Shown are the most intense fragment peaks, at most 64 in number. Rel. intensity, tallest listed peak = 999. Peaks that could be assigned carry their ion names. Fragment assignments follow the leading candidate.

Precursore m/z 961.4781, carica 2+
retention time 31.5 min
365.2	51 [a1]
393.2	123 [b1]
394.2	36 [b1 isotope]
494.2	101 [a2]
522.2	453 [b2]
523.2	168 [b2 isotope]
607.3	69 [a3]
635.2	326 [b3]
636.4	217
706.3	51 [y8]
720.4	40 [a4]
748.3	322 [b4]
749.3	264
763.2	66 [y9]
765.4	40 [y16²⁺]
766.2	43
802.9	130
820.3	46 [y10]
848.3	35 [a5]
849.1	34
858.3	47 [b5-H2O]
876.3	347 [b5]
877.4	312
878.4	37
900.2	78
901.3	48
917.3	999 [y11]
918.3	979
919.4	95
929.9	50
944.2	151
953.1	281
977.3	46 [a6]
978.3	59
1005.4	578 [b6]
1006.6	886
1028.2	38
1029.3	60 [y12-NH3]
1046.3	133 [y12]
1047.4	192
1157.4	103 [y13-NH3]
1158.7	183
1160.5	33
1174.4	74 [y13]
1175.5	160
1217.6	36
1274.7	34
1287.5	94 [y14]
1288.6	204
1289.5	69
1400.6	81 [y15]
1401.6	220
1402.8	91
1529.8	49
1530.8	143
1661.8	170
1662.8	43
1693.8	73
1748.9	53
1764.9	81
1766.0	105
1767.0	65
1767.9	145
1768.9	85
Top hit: [TMT6plex]-YELLQEPGGGGSGGESR
Confidence: 99%
Other candidates: none
Modified residues: a TMT 6/10/11-plex tag on the N-terminus; Molecular formula: C78[13C]4H129N22[15N]O30; Bond coverage: 9 of 16; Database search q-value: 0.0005; Protein: Protocadherin-7 (PCDH7, O60245); Order not shown by the fragments: G10-R17

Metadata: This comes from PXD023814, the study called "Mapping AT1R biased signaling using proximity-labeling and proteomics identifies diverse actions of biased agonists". Sample organism: Homo sapiens. Sample details: material: cells (streptavidin-enriched proximity-labeled proteins); genotype: doxycycline-inducible AT1R-APEX overexpression; extract: biotin-streptavidin enrichment; method: TMT multiplexed labeling, Orbitrap. Digested with trypsin. MS/MS fragmentation: CID. Fragment masses are of low resolution, good to about 0.5 m/z.